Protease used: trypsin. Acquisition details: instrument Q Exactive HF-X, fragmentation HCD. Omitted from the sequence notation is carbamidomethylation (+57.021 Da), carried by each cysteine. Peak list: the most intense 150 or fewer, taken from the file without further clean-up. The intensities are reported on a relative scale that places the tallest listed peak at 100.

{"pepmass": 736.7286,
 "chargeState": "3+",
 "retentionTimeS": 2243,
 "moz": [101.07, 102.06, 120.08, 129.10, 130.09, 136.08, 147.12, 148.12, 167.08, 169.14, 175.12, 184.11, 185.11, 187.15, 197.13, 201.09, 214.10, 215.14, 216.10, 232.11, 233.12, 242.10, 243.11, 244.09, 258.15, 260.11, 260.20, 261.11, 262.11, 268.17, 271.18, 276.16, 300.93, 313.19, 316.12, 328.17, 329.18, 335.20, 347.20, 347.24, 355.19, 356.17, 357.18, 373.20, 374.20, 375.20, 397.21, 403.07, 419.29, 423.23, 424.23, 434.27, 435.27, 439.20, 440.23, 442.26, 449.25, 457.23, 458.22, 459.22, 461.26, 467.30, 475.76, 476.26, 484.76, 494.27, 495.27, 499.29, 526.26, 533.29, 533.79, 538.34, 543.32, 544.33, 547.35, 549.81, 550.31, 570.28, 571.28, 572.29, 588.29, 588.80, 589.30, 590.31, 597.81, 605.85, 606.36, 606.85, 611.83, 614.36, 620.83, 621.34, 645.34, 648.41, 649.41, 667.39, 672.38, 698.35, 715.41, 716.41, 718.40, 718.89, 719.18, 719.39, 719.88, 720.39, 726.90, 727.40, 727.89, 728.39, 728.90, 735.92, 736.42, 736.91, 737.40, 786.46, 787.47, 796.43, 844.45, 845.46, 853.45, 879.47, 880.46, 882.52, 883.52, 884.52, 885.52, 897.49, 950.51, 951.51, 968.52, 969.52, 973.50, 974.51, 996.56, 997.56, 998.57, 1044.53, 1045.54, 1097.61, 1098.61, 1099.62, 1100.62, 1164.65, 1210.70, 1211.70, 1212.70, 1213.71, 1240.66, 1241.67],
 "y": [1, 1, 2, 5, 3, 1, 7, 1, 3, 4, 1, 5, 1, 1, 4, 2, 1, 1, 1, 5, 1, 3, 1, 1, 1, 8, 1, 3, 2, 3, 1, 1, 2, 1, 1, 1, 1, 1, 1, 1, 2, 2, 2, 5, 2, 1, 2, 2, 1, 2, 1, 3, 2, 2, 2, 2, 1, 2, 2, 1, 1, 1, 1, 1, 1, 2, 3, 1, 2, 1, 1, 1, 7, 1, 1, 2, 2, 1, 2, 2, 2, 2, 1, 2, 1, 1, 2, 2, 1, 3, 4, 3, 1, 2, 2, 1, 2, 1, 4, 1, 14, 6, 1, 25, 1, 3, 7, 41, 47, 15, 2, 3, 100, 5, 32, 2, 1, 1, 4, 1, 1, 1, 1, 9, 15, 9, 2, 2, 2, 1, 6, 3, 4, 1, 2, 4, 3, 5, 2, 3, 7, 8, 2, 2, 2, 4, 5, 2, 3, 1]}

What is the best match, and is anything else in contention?
KAAPVAEETAPVAEETAPVAEK
Conf.: very strong

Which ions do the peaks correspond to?
102.06 [immonium E] | 129.10 [y1-H2O] | 130.09 [y1-NH3] | 147.12 [y1] | 148.12 [y1 iso1] | 258.15 [y2-H2O] | 271.18 [b3] | 276.16 [y2] | 329.18 [y3-H2O] | 347.20 [y3] | 467.30 [b5] | 475.76 [b10-H2O 2+] | 476.26 [b10-H2O 2+ iso1] | 484.76 [b10 2+] | 533.29 [b11 2+] | 533.79 [b11 2+ iso1] | 538.34 [b6] | 543.32 [y5] | 544.33 [y5 iso1] | 611.83 [y12-H2O 2+] | 614.36 [y6] | 620.83 [y12 2+] | 667.39 [b7] | 715.41 [y7] | 716.41 [y7 iso1] | 796.43 [b8] | 844.45 [y8] | 845.46 [y8 iso1] | 879.47 [b9-H2O] | 880.46 [b9-NH3] | 950.51 [b10-H2O] | 951.51 [b10-H2O iso1] | 968.52 [b10] | 969.52 [b10 iso1] | 973.50 [y9] | 1044.53 [y10] | 1045.54 [y10 iso1] | 1164.65 [b12] | 1240.66 [y12] | 1241.67 [y12 iso1]

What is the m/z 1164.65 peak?
m/z: 1164.65 | Ion: b12 | Description: the first 12 residues (KAAPVAEETAPV), charge 1+